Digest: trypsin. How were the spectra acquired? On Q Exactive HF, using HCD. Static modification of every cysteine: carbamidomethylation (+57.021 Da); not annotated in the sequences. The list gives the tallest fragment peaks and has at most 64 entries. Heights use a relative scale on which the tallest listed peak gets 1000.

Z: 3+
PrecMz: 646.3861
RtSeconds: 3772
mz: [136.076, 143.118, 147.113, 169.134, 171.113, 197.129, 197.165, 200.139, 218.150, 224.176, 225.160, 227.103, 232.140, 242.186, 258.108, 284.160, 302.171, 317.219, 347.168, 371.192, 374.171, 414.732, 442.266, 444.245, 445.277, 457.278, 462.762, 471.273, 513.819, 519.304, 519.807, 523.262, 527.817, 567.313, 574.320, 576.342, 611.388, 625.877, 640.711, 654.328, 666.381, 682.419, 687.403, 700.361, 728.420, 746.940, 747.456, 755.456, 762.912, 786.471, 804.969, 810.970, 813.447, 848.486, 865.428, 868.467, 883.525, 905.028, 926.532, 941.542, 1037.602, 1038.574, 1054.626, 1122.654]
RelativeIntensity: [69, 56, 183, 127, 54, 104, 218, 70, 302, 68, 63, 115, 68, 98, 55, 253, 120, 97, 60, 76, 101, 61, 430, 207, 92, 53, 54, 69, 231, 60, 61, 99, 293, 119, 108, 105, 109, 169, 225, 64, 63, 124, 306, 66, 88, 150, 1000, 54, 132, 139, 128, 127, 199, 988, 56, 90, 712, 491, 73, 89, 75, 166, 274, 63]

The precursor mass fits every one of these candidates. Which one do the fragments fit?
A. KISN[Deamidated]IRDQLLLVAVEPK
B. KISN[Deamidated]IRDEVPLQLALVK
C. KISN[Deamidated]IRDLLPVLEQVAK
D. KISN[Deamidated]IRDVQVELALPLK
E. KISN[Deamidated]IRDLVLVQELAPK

C, which is KISN[Deamidated]IRDLLPVLEQVAK. Tally of matched b and y ions: 9 for A, 8 for B, 25 for C, 8 for D and 10 for E.

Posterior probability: 99%
Fragment matches: [(143.118, "int. VA-28"), (147.113, "y1"), (169.134, "int. PV-28"), (171.113, "int. VA"), (197.129, "int. PV"), (200.139, "y2-18"), (218.150, "y2"), (224.176, "b2-18"), (225.160, "b2-17"), (242.186, "b2"), (258.108, "int. EQ"), (317.219, "y3"), (371.192, "int. LEQ"), (414.732, "b7^2"), (442.266, "y8^2"), (444.245, "b4"), (445.277, "y4"), (462.762, "b8-17^2"), (471.273, "b8^2"), (519.304, "b9-17^2"), (519.807, "b9-17^2 M+1"), (527.817, "b9^2"), (567.313, "int. PVLEQ"), (574.320, "y5"), (576.342, "b10^2"), (625.877, "b11^2"), (640.711, "parent-17^3"), (666.381, "int. PVLEQV"), (682.419, "b12^2"), (687.403, "y6"), (746.940, "b13^2"), (747.456, "y13^2"), (786.471, "y7"), (804.969, "y14^2"), (810.970, "b14^2"), (848.486, "y15^2"), (883.525, "y8"), (905.028, "y16^2"), (941.542, "b8"), (1037.602, "b9-17"), (1054.626, "b9")]